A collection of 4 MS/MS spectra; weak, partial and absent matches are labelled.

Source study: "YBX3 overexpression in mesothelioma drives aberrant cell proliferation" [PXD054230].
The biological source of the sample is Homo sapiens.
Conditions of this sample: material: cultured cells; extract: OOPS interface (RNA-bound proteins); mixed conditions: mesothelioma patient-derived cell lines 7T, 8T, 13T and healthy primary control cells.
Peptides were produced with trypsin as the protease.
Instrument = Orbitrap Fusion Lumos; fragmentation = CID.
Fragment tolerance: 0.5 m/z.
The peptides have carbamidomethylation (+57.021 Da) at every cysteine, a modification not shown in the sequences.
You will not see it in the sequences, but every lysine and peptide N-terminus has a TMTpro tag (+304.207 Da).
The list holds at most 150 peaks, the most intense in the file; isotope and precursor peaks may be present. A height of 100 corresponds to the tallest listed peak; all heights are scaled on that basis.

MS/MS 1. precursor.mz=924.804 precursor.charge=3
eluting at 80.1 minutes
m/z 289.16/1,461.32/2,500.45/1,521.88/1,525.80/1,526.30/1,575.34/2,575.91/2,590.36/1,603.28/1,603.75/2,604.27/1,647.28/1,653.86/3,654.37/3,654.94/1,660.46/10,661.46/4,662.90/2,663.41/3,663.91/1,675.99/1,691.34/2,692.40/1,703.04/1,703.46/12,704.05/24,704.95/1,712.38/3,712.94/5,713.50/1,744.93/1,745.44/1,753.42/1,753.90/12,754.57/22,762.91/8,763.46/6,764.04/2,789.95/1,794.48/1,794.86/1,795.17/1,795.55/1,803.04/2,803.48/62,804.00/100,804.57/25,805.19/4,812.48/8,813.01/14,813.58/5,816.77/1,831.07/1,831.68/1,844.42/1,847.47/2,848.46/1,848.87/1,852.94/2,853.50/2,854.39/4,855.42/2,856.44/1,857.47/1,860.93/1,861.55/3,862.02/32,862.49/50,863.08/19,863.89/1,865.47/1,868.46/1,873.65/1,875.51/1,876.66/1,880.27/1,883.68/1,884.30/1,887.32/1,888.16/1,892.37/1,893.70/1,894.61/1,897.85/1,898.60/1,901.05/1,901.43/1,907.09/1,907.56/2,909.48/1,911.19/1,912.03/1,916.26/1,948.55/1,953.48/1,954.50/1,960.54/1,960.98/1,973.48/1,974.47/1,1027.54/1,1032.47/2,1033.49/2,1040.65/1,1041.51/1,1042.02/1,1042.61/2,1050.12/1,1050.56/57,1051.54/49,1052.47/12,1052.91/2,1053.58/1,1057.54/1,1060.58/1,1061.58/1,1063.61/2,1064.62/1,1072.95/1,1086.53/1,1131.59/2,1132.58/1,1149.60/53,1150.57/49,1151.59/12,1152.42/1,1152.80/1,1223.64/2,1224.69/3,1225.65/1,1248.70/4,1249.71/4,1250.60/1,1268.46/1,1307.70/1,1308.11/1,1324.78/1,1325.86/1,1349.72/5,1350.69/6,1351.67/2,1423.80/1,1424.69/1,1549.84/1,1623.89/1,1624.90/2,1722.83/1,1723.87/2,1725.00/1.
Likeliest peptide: NLQPDTSYTVTVVPVYTEGDGGR
Certainty: secure
Alternative assignments: none
Protein: Collagen alpha-1(XII) chain (COL12A1, Q99715); Position in protein: 1902-1924; Order not fixed by the main ion series: N1-Q3, P4-Y8, P14-V15, T17-R23
Interpreted peaks: 575.34 -> y11(2+); 660.46 -> b3; 661.46 -> b3 13C; 662.90 -> b9(2+); 691.34 -> y7; 692.40 -> y7 13C; 712.38 -> b10(2+); 753.90 -> b11-H2O(2+); 762.91 -> b11(2+); 803.48 -> b12-H2O(2+); 812.48 -> b12(2+); 854.39 -> y8; 862.02 -> b13(2+); 1050.56 -> y10; 1149.60 -> y11; 1150.57 -> y11 13C; 1223.64 -> b8; 1248.70 -> y12; 1349.72 -> y13

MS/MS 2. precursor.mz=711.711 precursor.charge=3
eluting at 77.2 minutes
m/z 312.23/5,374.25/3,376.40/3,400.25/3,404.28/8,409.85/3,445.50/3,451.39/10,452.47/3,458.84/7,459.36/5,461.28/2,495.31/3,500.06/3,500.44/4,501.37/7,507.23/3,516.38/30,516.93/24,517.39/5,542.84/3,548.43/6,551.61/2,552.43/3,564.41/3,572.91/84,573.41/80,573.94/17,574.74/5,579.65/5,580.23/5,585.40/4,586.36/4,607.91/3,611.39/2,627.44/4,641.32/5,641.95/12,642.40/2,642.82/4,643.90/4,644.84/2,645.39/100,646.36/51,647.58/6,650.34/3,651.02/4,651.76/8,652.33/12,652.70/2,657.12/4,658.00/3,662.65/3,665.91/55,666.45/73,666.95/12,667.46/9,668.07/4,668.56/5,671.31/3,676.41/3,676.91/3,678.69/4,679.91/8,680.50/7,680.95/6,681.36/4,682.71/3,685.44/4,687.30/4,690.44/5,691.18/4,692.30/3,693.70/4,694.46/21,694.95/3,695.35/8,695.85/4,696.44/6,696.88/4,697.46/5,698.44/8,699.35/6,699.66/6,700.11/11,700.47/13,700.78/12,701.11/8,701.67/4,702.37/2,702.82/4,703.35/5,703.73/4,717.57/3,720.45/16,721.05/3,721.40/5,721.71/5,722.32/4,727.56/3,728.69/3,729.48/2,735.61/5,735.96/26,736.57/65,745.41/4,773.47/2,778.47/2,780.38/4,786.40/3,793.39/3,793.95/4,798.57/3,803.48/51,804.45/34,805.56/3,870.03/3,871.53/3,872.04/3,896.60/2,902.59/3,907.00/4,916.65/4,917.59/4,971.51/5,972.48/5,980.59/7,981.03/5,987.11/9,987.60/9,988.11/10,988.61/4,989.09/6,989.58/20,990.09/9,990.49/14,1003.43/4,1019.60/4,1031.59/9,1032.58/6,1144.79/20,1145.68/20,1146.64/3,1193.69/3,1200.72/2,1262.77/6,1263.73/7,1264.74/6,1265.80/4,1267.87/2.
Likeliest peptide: VTTNPVDLWSAPSSQAR
Certainty: secure
Alternative assignments: none
Protein: NPC intracellular cholesterol transporter 1 (NPC1, O15118); Position in protein: 373-389; Order not fixed by the main ion series: T2-N4, P5-V6, S10-A11, Q15-R17
Interpreted peaks: 374.25 -> y3; 404.28 -> b1; 461.28 -> y4; 516.38 -> b7(2+); 548.43 -> y5; 572.91 -> b8(2+); 645.39 -> y6; 646.36 -> y6 13C; 665.91 -> b9(2+); 700.47 -> b10-H2O(2+); 720.45 -> b4; 735.96 -> b11-H2O(2+); 803.48 -> y8; 804.45 -> y8 13C; 916.65 -> b6; 989.58 -> y9; 1031.59 -> b7; 1032.58 -> b7 13C; 1144.79 -> b8

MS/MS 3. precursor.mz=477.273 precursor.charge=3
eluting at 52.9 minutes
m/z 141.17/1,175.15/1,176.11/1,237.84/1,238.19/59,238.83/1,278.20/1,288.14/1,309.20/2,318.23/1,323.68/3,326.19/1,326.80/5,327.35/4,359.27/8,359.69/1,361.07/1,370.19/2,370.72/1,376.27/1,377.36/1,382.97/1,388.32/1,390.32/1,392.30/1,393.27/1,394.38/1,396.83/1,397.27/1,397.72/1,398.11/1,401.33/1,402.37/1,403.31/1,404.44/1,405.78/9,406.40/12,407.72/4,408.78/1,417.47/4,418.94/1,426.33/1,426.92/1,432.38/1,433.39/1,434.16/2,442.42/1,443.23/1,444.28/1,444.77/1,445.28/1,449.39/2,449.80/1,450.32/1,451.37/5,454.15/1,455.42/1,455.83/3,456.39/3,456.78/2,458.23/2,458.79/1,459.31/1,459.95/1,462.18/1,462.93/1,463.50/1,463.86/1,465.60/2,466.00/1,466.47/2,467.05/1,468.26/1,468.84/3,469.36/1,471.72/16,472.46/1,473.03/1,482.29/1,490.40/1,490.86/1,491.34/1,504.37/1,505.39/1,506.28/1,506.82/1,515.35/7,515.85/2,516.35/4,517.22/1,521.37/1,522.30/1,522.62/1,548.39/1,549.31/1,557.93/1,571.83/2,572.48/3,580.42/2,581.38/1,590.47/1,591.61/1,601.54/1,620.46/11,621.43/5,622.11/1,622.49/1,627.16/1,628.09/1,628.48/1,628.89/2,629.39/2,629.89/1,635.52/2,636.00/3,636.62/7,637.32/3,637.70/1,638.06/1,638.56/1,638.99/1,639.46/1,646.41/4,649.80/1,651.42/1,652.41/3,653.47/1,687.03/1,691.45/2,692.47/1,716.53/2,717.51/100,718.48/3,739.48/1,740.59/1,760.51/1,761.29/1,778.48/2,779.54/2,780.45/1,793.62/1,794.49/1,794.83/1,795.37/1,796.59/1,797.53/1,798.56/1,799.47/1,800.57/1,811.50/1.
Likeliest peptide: SLDASHNLLR
Certainty: probable
Alternative assignments: none
Protein: Leucine-rich repeat neuronal protein 4 (LRRN4, Q8WUT4); Position in protein: 79-88; Order not fixed by the main ion series: S1-D3, N7-R10
Interpreted peaks: 326.80 -> y5(2+); 370.19 -> y6(2+); 405.78 -> y7(2+); 458.23 -> b6(2+); 471.72 -> precursor-H2O(3+); 620.46 -> b3; 621.43 -> b3 13C; 652.41 -> y5; 653.47 -> y5 13C; 691.45 -> b4; 692.47 -> b4 13C; 778.48 -> b5

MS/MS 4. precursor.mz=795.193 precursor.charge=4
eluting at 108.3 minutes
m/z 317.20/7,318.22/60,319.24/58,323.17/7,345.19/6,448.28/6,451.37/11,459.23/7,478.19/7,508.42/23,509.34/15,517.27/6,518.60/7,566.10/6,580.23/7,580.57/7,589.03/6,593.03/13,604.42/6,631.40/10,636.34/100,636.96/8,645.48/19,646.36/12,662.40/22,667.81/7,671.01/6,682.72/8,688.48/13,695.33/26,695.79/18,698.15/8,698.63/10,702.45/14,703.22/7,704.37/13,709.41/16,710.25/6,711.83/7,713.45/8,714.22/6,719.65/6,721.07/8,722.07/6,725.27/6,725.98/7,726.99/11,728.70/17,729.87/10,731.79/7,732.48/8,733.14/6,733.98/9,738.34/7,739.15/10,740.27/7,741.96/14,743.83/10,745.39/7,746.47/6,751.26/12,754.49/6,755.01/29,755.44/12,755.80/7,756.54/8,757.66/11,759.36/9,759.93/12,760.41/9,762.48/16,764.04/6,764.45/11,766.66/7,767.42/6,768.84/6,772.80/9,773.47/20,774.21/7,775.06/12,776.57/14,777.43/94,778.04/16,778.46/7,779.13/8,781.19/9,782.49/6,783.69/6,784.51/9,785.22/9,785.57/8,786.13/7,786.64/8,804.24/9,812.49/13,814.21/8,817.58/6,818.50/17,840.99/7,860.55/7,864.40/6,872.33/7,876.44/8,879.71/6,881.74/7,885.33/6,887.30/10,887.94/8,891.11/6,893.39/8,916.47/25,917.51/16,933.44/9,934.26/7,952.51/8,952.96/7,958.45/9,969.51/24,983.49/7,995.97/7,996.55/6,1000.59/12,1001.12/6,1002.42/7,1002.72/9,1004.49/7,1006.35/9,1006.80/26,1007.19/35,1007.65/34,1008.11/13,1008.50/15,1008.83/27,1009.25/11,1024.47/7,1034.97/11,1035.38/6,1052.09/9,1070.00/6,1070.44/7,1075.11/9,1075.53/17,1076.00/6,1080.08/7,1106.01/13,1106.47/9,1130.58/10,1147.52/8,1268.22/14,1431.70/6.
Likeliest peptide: unidentified